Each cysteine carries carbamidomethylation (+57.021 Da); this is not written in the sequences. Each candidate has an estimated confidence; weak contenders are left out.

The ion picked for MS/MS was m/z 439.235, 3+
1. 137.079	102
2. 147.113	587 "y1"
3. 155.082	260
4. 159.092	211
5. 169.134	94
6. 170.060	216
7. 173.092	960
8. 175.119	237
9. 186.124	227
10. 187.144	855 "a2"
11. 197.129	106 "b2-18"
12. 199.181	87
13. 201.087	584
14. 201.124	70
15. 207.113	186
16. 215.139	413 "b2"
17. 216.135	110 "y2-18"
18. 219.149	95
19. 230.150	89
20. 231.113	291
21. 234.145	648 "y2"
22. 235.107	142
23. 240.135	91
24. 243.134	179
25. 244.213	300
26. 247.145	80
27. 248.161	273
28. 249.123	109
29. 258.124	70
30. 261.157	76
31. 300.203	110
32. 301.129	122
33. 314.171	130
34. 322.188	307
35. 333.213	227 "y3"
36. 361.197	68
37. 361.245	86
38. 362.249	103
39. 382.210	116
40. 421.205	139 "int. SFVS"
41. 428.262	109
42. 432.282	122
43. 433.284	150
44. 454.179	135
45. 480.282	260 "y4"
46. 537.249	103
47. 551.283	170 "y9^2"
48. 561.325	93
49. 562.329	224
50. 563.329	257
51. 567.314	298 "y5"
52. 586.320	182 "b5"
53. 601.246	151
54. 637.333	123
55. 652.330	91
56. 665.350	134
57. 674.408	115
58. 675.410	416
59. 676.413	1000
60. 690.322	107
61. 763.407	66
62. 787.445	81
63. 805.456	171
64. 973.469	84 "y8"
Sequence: TIKENYSFVSK
Confidence: 99%
Formula: C60H94N14O19
Matched intensity: 30%
Cleavages seen: 8 of 10
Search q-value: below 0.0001
Organism: Entamoeba histolytica
Measured neutral mass: 1314.683 Da
Residues whose order the peaks leave open: T1-I2, E4-N5
Likely interfering peptide: AELEALTK/2 at m/z 437.75, with b2 201.087 | y2 248.161 | b3 314.171 | y3 361.245 | y4 432.282 | y5 561.325 | y6 674.408

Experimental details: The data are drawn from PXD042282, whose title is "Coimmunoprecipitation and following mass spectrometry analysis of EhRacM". Origin (species): Entamoeba histolytica HM-1:IMSS. The sample: strain: HM-1:IMSS; material: trophozoites; genotype: HA-EhRacM overexpression; treatment: DSP crosslinking; medium: BIS medium; extract: anti-HA co-immunoprecipitation eluate. Digestion of the proteins employed trypsin. Data acquired on Orbitrap Fusion Lumos.